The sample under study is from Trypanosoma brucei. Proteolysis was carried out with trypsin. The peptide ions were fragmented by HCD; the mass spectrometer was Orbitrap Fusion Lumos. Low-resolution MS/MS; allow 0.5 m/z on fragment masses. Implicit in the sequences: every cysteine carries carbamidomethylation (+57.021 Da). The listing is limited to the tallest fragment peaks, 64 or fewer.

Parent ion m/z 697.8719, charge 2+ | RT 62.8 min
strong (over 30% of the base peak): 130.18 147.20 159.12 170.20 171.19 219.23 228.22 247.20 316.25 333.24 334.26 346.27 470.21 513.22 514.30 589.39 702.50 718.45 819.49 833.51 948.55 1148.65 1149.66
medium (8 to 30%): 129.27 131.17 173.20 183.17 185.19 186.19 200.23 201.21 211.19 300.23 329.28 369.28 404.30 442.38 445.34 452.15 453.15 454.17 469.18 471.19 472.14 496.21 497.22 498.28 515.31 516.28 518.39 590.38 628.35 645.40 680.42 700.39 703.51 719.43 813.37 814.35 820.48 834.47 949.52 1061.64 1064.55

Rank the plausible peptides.
1. VFSLDMGSLVAGAK | 99%

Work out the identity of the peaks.
130.18 y1-NH3
147.20 y1
200.23 y2-H2O
201.21 y2-NH3
219.23 a2
247.20 b2
316.25 b3-H2O
329.28 y4-NH3
346.27 y4
445.34 y5
645.40 y7
702.50 y8
703.51 y8 iso1
833.51 y9
834.47 y9 iso1
948.55 y10
949.52 y10 iso1
1061.64 y11
1148.65 y12
1149.66 y12 iso1